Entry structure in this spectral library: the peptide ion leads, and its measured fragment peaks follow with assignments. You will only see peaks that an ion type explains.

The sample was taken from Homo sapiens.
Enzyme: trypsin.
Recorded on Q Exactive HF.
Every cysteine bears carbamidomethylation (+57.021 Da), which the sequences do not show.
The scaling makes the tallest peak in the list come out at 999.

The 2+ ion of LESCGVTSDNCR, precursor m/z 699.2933
175.1183 | 80 y1
215.1386 | 476 a2
243.1333 | 534 b2
248.0686 | 213 int SC
305.0905 | 184 int SCG
312.1539 | 81 b3-H2O
317.1289 | 191 int CGV
330.1664 | 92 b3
449.1906 | 228 y3
564.2176 | 124 y4
651.2446 | 384 y5
752.2985 | 999 y6
851.3682 | 271 y7
908.3797 | 729 y8
1068.4128 | 298 y9
1155.4565 | 519 y10
Certainty: 99%

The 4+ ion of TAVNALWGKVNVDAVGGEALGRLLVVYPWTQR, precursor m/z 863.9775
272.1590 | 86 b3
285.1559 | 74 int AVN
299.1733 | 59 int NAL
344.1819 | 120 y5++
440.2116 | 81 b5-NH3
457.2390 | 138 b5
471.2603 | 71 b9++
553.2993 | 83 b6-NH3
570.3223 | 137 b6
590.3044 | 63 y4
670.3374 | 66 y5-NH3
687.3553 | 644 y5
711.3726 | 79 b14-H2O++
720.3834 | 90 b14++
756.4017 | 100 b7
800.9675 | 63 y13++
836.4868 | 104 y14++
836.9868 | 123 y14++ iso1
850.4196 | 286 y6
899.8265 | 61 y25+++
929.5210 | 233 y16++
949.4894 | 216 y7
958.0308 | 999 y17++
961.8605 | 85 y26+++
983.5346 | 67 b20++
999.5612 | 61 y27+++
1007.5613 | 239 y18++
1040.5880 | 95 b10
1043.0806 | 196 y19++
1048.5569 | 165 y8
1061.2430 | 63 y29+++
1100.5983 | 270 y20++
1146.6406 | 63 b23++
1154.6267 | 102 b11
1203.1765 | 62 b24++
1207.1587 | 94 y22++
1252.6965 | 81 b25++
1256.6903 | 93 y23++
1439.7596 | 59 b14
Certainty: 99%

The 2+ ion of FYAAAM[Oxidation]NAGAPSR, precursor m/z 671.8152
120.0807 | 586 F immonium
136.0757 | 645 Y immonium
169.0968 | 80 int AP
175.1190 | 308 y1
214.1192 | 76 int AAA
226.1179 | 179 int GAP
283.1436 | 999 a2
311.1396 | 556 b2
359.2025 | 532 y3
382.1757 | 478 b3
487.2614 | 509 y5
558.2968 | 244 y6
755.3776 | 340 y8-CH4SO
819.3759 | 234 y8
826.4147 | 319 y9-CH4SO
890.4175 | 356 y9
961.4480 | 452 y10
968.4875 | 518 y11-CH4SO
1032.4872 | 332 y11
Certainty: 99%